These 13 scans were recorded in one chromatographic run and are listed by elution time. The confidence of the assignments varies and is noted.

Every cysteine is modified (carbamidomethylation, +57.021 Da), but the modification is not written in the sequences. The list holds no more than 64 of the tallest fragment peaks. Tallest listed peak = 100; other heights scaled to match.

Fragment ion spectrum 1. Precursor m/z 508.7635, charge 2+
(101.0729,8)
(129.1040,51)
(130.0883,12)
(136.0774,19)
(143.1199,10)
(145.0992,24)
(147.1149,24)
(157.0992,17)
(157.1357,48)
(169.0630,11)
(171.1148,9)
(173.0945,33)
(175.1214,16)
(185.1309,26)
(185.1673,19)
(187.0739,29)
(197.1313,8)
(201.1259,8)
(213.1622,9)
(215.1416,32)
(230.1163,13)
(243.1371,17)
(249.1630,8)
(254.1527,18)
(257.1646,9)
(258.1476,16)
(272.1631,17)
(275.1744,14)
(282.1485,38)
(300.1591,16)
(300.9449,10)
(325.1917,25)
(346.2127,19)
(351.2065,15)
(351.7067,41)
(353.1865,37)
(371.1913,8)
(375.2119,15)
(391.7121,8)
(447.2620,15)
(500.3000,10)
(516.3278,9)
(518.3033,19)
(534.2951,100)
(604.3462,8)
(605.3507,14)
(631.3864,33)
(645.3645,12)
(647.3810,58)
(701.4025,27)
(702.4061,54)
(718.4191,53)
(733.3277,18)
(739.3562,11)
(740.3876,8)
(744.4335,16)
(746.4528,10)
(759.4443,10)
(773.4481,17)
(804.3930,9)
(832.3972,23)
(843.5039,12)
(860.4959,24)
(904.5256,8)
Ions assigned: 147.1149 y1, 375.2119 y3, 733.3277 y6, 832.3972 y7, 185.1309 b2, 129.1040 y1-18, 130.0883 y1-17, 157.1357 a2, 101.0729 imm. Q
Call: ALVN[+0.9840]DQPMK, fair; else ALVNDQ[+0.9840]PMK, speculative
Measured neutral mass: 1015.512 Da

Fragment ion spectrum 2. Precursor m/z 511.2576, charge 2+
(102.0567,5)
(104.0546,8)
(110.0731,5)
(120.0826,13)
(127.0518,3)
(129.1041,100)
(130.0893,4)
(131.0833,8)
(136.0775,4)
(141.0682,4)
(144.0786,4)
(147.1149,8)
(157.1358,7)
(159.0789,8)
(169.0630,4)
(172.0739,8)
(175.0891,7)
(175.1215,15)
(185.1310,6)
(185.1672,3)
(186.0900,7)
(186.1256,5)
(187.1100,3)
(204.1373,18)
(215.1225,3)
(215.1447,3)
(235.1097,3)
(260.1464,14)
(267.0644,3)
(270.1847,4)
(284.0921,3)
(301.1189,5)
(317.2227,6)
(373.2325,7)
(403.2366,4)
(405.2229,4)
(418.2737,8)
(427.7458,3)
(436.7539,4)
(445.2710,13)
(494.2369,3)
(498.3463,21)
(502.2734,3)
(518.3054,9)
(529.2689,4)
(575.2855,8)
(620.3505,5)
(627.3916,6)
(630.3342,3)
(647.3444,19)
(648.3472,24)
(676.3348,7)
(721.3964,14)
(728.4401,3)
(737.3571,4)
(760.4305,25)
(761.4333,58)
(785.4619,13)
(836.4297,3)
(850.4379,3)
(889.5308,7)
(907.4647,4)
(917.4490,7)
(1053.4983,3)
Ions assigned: 147.1149 y1, 204.1373 y2, 317.2227 y3, 418.2737 y4, 620.3505 y5, 721.3964 y6, 850.4379 y7, 907.4647 y8, 172.0739 b2, 301.1189 b3, 129.1041 y1-18, 130.0893 y1-17, 186.1256 y2-18, 187.1100 y2-17, 284.0921 b3-17, 144.0786 a2, 102.0567 imm. E
Call: NGETW[+15.9949]TIGK, tentative
Measured neutral mass: 1020.501 Da

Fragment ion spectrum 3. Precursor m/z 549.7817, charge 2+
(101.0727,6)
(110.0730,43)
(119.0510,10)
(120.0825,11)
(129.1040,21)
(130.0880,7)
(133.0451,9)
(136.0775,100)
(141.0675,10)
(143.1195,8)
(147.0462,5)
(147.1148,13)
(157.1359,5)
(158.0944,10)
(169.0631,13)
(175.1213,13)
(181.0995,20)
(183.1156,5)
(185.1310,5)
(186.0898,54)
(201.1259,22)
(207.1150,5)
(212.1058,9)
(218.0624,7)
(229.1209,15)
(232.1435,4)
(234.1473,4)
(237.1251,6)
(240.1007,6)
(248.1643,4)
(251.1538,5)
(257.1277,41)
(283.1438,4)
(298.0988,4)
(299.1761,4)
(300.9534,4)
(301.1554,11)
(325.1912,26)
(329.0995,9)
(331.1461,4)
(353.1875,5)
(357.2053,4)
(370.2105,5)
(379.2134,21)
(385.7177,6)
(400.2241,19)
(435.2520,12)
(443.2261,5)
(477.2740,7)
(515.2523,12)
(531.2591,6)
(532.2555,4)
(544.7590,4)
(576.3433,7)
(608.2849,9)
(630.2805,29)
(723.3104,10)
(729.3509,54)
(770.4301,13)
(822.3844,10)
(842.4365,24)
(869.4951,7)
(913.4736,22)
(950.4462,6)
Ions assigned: 147.1148 y1, 301.1554 y3, 400.2241 y4, 515.2523 y5, 630.2805 y6, 729.3509 y7, 842.4365 y8, 913.4736 y9, 186.0898 b2, 257.1277 b3, 370.2105 b4, 129.1040 y1-18, 130.0880 y1-17, 283.1438 y3-18, 169.0631 b2-17, 240.1007 b3-17, 353.1875 b4-17, 158.0944 a2, 299.1761 int NAL
Call: ANALVDDVN[-17.0265]GK, fair
Measured neutral mass: 1097.549 Da

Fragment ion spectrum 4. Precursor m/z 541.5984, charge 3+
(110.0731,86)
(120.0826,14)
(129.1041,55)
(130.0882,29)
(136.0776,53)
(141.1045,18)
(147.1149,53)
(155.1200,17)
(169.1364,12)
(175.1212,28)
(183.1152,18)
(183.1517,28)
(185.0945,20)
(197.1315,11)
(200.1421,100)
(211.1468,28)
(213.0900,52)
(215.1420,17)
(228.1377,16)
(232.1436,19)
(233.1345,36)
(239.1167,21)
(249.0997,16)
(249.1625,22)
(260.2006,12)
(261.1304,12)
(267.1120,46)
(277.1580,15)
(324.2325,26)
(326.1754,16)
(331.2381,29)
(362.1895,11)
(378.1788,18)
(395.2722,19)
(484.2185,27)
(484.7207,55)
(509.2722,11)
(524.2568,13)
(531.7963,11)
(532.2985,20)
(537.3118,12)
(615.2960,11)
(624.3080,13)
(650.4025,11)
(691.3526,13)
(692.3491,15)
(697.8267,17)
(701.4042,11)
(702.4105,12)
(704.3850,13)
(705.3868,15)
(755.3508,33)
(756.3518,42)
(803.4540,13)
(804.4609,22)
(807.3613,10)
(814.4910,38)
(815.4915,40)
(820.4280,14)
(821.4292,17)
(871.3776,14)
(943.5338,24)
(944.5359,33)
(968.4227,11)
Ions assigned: 147.1149 y1, 260.2006 y2, 537.3118 y4, 650.4025 y5, 624.3080 y10(2+), 697.8267 y11(2+), 228.1377 b2, 129.1041 y1-18, 130.0882 y1-17, 200.1421 a2, 110.0731 imm. H, 136.0776 imm. Y
Call: NIM[+15.9949]EDESHLNYLK at M+1, fair
Measured neutral mass: 1621.773 Da (M+1 peak)

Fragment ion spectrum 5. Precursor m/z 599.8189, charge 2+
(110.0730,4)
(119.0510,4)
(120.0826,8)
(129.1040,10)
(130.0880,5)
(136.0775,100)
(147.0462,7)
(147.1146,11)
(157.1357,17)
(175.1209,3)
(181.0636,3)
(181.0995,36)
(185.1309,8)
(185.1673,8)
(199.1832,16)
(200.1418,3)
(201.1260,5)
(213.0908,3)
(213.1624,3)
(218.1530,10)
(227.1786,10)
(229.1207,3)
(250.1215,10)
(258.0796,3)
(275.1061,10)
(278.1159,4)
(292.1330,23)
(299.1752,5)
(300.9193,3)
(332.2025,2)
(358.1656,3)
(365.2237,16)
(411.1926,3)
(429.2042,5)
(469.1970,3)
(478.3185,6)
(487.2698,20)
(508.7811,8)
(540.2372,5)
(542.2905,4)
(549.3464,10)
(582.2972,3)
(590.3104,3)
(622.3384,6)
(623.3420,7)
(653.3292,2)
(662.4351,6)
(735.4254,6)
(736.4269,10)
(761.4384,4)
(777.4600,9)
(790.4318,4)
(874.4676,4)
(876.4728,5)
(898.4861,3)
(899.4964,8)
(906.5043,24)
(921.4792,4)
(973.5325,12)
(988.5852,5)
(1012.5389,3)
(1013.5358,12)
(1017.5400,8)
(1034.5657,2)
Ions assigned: 147.1146 y1, 218.1530 y2, 365.2237 y3, 549.3464 y5, 662.4351 y6, 777.4600 y7, 906.5043 y8, 1034.5657 y9, 292.1330 b2, 129.1040 y1-18, 130.0880 y1-17, 200.1418 y2-18, 201.1260 y2-17, 1017.5400 y9-17, 508.7811 y9-18(2+), 275.1061 b2-17, 590.3104 p-18(2+), 157.1357 int IA-28, 185.1309 int IA, 229.1207 int DI, 332.2025 int ALF, 358.1656 int EDI, 429.2042 int EDIA, 120.0826 imm. F, 136.0775 imm. Y
Call: YQEDIALFAK at M+1, firm
Mods: none; Measured neutral mass: 1197.623 Da (M+1 peak); Residues whose order the peaks leave open: A6-L7

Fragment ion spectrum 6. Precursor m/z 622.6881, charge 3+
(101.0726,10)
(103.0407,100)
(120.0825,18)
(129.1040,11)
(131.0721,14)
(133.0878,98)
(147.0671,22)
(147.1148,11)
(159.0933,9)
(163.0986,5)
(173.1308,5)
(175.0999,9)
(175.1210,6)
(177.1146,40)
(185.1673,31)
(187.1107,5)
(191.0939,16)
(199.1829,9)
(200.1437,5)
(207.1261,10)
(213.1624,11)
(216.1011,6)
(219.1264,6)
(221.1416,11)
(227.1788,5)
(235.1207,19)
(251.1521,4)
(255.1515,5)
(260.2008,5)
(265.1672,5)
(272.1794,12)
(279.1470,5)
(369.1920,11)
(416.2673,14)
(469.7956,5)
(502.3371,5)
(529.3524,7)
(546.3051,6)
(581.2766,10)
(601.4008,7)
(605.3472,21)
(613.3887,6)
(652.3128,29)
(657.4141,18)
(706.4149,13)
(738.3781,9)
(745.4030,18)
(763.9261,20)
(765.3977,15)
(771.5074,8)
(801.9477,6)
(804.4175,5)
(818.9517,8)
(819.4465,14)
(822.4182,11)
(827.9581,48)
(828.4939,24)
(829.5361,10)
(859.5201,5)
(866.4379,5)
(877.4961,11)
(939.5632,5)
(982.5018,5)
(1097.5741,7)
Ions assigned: 147.1148 y1, 260.2008 y2, 601.4008 y5, 771.5074 y7, 369.1920 b3, 581.2766 b5, 652.3128 b6, 765.3977 b7, 822.4182 b8, 129.1040 y1-18, 939.5632 y9-17, 469.7956 y9-18(2+), 804.4175 b8-18, 738.3781 b15-17(2+), 101.0726 imm. Q
Call: RPDPDALGSQGGLVEILK at M+1, good
Mods: none; Measured neutral mass: 1865.042 Da (M+1 peak); Residues whose order the peaks leave open: R1-D3, P4-D5, S9-G11, G12-L13, V14-I16

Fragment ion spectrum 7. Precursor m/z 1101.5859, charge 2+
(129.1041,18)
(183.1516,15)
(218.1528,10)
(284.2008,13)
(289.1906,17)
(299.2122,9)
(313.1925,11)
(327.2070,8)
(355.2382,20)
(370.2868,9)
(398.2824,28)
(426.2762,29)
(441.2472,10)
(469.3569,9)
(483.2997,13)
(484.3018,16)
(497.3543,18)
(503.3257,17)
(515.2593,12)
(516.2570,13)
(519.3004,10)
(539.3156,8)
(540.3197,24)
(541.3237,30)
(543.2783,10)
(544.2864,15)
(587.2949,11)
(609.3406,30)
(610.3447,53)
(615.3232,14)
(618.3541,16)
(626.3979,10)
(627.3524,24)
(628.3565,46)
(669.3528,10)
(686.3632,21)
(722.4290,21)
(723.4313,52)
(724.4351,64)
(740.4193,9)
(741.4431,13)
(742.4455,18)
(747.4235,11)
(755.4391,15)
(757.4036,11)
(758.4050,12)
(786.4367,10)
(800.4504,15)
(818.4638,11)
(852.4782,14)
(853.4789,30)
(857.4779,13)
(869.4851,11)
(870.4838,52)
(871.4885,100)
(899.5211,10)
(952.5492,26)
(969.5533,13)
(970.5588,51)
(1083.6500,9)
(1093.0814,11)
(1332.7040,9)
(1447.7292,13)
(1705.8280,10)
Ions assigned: 218.1528 y2, 289.1906 y3, 503.3257 y5, 618.3541 y6, 609.3406 y11(2+), 1332.7040 y12, 1447.7292 y13, 1705.8280 y15, 299.2122 b3, 398.2824 b4, 497.3543 b5, 626.3979 b6, 755.4391 b7, 129.1041 y1-18, 370.2868 a4, 469.3569 a5, 1093.0814 p-17(2+)
Call: KVAVVEEN[+0.9840]DVQQMIDTLAAK, fair; else KVAVVEENDVQ[+0.9840]QMIDTLAAK, speculative; else KVAVVEENDVQQ[+0.9840]MIDTLAAK, speculative
Measured neutral mass: 2201.157 Da

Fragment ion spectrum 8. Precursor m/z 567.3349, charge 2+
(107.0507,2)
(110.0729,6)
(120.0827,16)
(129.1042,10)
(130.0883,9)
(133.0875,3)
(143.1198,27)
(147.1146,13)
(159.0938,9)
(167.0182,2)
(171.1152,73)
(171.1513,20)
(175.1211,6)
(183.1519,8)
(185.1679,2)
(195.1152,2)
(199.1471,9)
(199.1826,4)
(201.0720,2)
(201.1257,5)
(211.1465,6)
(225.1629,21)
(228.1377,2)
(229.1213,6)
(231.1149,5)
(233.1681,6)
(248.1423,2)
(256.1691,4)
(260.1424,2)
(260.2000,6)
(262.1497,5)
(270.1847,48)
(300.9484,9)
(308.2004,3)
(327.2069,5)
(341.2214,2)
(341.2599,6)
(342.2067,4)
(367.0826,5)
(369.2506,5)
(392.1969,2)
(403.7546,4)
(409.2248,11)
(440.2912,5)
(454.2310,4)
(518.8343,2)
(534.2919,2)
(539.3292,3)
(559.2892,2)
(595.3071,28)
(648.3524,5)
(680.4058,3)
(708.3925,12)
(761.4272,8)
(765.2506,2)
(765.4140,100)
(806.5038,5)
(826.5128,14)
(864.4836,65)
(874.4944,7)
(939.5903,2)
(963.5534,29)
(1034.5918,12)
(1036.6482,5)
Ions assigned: 175.1211 y1, 409.2248 y3, 595.3071 y4, 708.3925 y5, 765.4140 y6, 864.4836 y7, 963.5534 y8, 1034.5918 y9, 171.1152 b2, 270.1847 b3, 369.2506 b4, 392.1969 y3-17, 143.1198 a2, 341.2599 a4, 171.1513 int VV-28, 199.1471 int VV, 256.1691 int VVG, 327.2069 int AVVG, 120.0827 imm. F, 159.0938 imm. W
Call: VAVVGLWFSR, firm
Mods: none; Measured neutral mass: 1132.655 Da; Specificity: one end was not made by the enzyme; Residues whose order the peaks leave open: F8-S9

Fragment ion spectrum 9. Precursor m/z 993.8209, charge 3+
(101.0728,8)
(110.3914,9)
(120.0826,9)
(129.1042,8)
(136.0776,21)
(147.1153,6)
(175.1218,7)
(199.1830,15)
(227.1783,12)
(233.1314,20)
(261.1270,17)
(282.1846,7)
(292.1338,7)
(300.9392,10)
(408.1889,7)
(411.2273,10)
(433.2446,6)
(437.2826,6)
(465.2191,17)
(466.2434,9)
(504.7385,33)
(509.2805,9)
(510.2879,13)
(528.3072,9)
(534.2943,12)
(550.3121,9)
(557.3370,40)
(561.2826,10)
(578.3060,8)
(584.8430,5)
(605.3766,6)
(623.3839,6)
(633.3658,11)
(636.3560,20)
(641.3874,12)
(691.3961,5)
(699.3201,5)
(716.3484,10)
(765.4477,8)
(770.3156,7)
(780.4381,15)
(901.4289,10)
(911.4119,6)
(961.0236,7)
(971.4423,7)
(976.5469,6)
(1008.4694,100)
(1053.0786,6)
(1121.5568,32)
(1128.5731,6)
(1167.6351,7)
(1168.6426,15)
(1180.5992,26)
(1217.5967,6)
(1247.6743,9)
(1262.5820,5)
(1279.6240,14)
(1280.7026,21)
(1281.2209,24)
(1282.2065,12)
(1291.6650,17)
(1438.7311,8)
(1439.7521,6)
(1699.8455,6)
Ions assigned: 175.1218 y1, 466.2434 y3, 636.3560 y5, 911.4119 y7, 1008.4694 y8, 504.7385 y8(2+), 1121.5568 y9, 561.2826 y9(2+), 1291.6650 y11, 1438.7311 y12, 716.3484 b6, 901.4289 b8, 699.3201 b6-17, 971.4423 b9-17, 465.2191 int PYFG, 578.3060 int PYFGI, 101.0728 imm. Q, 120.0826 imm. F, 136.0776 imm. Y
Call: TMQQNLNASYQPYFGILPCDGIYQR at M+2, good
Mods: only the fixed ones; Measured neutral mass: 2978.441 Da (M+2 peak); Residues whose order the peaks leave open: T1-L6, N7-A8, S9-Y13, G15-I16, C19-D20, G21-I22, Y23-Q24

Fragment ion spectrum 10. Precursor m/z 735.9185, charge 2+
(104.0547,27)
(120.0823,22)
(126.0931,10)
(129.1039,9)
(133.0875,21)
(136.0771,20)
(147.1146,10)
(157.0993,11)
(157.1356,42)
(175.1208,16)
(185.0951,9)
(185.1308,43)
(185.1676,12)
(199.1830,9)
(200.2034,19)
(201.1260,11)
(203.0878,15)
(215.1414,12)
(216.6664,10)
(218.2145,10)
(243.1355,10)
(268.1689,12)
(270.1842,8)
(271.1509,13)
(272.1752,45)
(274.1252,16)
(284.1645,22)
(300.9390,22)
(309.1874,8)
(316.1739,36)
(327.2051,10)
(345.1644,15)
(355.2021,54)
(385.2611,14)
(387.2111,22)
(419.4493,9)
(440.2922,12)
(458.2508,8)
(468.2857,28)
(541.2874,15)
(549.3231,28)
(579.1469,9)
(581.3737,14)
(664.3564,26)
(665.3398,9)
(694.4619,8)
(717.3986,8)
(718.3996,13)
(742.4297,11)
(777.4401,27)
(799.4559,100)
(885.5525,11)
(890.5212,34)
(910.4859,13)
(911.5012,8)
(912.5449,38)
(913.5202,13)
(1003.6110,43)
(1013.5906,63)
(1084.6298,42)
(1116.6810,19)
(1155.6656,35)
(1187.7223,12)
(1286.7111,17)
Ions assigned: 175.1208 y1, 272.1752 y2, 385.2611 y3, 742.4297 y6, 799.4559 y7, 912.5449 y8, 1013.5906 y9, 1084.6298 y10, 1155.6656 y11, 1286.7111 y12, 185.1308 b2, 316.1739 b3, 387.2111 b4, 458.2508 b5, 541.2874 b6-18, 157.1356 a2, 203.0878 int MA, 215.1414 int TL, 274.1252 int MAA, 104.0547 imm. M, 120.0823 imm. F
Call: AIMAATLGN[-17.0265]LFIPR, fair
Measured neutral mass: 1469.822 Da

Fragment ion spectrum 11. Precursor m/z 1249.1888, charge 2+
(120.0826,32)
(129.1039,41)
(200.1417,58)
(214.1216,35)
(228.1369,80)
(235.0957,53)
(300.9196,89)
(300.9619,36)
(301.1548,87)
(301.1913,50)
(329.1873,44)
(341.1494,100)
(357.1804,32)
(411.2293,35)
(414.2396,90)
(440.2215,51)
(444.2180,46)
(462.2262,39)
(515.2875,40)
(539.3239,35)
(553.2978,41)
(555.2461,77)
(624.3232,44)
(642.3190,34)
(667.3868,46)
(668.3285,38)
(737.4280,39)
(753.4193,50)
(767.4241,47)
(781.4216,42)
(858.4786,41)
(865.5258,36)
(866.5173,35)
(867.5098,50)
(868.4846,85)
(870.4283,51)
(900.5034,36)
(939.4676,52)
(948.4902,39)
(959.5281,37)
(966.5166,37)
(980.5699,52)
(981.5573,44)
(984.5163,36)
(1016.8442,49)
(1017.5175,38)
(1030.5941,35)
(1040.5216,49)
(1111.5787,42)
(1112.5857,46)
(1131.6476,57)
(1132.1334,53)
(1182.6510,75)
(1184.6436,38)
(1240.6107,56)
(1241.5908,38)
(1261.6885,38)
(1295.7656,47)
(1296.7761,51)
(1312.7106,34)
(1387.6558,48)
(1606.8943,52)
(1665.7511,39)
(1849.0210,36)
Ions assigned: 235.0957 y2, 462.2262 y4, 642.3190 b6, 870.4283 b8, 1182.6510 b11, 1606.8943 b15, 1849.0210 b17, 444.2180 y4-18, 1261.6885 b12-18, 959.5281 b18-18(2+)
Call: TTPDQVDILKAPN[+0.9840]LVEISVNLTD at M+1, fair; else TTPDQVDILKAPNLVEISVNLTD at M+2, speculative
Measured neutral mass: 2496.363 Da (M+1 peak)

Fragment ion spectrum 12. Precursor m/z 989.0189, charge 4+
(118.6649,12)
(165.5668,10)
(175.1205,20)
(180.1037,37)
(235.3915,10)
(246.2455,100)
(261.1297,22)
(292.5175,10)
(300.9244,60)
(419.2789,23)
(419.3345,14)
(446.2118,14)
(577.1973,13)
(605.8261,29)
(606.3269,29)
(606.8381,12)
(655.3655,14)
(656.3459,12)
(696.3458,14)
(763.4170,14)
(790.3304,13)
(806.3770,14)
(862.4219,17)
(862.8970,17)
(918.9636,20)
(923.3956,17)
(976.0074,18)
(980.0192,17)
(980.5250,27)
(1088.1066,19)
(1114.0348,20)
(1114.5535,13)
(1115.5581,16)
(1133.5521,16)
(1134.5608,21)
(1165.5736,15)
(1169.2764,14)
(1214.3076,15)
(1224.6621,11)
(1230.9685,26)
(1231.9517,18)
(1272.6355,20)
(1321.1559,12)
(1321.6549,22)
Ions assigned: 175.1205 y1, 923.3956 y7, 1133.5521 y9, 862.4219 y14(2+), 918.9636 y15(2+), 1114.0348 y18(2+), 1321.1559 y22(2+), 261.1297 b2, 446.2118 b4, 605.8261 b11(2+), 655.3655 b12(2+), 1115.5581 y9-18, 606.3269 b11(2+) iso1, 1134.5608 y9 iso1, 1321.6549 y22(2+) iso1
Call: LM[+15.9949]NAGIRPINNVVDVTNYILLEYGQPLHAFDYDR at M+3, fair; else LM[+15.9949]NAGIRPINNVVDVTN[+0.9840]YILLEYGQPLHAFDYDR at M+2, speculative
Measured neutral mass: 3952.046 Da (M+3 peak)

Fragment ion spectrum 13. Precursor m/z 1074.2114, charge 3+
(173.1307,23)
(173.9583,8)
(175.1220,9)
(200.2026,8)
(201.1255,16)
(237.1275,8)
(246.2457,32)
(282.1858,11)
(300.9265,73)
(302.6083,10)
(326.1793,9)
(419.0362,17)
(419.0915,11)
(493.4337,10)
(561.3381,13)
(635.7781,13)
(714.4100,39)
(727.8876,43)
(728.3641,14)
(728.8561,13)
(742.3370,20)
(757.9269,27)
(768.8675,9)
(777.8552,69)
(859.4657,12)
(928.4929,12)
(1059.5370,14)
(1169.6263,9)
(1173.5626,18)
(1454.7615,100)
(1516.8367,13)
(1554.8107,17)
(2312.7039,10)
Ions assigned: 175.1220 y1, 561.3381 y5, 928.4929 y8, 1059.5370 y9, 1173.5626 y10, 1454.7615 y13, 727.8876 y13(2+), 635.7781 b12(2+), 742.3370 b14(2+), 777.8552 b15(2+), 201.1255 a2, 282.1858 int PLA
Call: VEGM[+15.9949]EAHGN[+0.9840]SQIVNAIVPLANMFGYATTLR, fair; else VEGM[+15.9949]EAHGNSQ[+0.9840]IVNAIVPLANMFGYATTLR, speculative
Measured neutral mass: 3219.612 Da

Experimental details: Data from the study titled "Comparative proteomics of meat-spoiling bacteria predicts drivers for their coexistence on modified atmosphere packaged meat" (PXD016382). Sample conditions: material: bacterial cells; medium: meat simulation medium; time: exponential growth phase. The proteins were cleaved with trypsin. The instrument in this experiment was Q Exactive HF-X; ions were fragmented by HCD.